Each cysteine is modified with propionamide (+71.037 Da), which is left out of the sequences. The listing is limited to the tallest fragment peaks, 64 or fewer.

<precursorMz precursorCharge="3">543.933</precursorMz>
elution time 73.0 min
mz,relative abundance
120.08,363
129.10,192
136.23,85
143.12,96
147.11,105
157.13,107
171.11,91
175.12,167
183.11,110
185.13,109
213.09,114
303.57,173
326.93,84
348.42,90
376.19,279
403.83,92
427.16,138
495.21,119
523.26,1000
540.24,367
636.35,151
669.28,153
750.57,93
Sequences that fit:
1. (pyro)-QNSNIEPDLIFSNR, probability 99%
Modified residues: cyclisation to pyroglutamate on the N-terminus; Bonds covered: 7 of 13; Source protein: Low-density lipoprotein receptor-related protein 2 (LRP2, F1N6H1); Neutral mass: 1628.777 Da; Order not shown by the fragments: Q1-N4, P7-L9, S12-N13
Fragment annotation:
mz,ion
120.08,immonium F
175.12,y1
213.09,internal PD
376.19,y3
427.16,b4
523.26,y4
540.24,b5
636.35,y5
669.28,b6

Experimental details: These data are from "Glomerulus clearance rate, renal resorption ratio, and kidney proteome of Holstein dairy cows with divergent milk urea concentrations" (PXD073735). Sample source (organism): Bos taurus. Recorded for this sample: strain: German Holstein; material: kidney cortex and medulla; medium: total mixed ration, 15% crude protein. Enzymatic digestion was performed using trypsin. Tandem mass spectra were obtained on Q Exactive HF.